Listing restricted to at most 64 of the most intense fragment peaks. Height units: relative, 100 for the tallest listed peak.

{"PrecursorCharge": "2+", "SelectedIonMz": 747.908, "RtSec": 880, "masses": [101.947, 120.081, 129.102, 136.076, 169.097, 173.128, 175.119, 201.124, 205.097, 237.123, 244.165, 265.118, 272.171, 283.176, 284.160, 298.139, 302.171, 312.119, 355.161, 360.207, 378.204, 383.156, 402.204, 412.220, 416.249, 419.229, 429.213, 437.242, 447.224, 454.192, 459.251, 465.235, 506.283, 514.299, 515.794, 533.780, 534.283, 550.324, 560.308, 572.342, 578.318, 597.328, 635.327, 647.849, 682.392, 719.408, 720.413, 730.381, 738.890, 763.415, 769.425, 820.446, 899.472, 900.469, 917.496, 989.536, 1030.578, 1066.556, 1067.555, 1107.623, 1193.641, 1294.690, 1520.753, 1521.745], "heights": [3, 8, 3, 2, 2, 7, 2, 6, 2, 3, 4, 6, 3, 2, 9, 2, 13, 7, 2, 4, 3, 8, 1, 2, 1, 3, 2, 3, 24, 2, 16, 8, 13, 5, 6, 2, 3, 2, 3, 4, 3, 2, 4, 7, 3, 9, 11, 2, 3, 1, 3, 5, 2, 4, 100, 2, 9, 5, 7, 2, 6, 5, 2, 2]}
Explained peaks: 136.076: immonium Y | 173.128: a2 | 175.119: y1 | 201.124: b2 | 237.123: internal TY-CO | 265.118: internal TY | 272.171: y2 | 283.176: internal PGK | 284.160: b3-H2O | 302.171: b3 | 378.204: internal ITY | 412.220: internal PGKE | 437.242: a4 | 447.224: b4-H2O | 459.251: y8^2 | 465.235: b4 | 506.283: y4 | 515.794: y9^2 | 550.324: a5 | 560.308: b5-H2O | 578.318: b5 | 597.328: y10^2 | 635.327: y5 | 647.849: y11^2 | 763.415: y6 | 820.446: y7 | 900.469: y8-NH3 | 917.496: y8 | 989.536: b9 | 1030.578: y9 | 1193.641: y10 | 1294.690: y11
Possible sequences:
- SITYLPGKEPHPR | almost certain, 99%
Mods: none; Molecular formula: C68H107N19O19; Bond coverage: 10 of 12; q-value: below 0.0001; Taxon: Akkermansia muciniphila; Precursor neutral mass: 1493.801 Da; Order not fixed by the main ion series: S1-I2, P10-H11

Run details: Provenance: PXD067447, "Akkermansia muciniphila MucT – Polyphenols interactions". The sample material stems from Akkermansia muciniphila ATCC BAA-835. Conditions of this sample: strain: MucT (ATCC BAA-835); material: cells; medium: basal medium; treatment: vehicle control; time: 21 h. The protease here was trypsin. Fragmentation was carried out by HCD, with Orbitrap Exploris 480 as the instrument.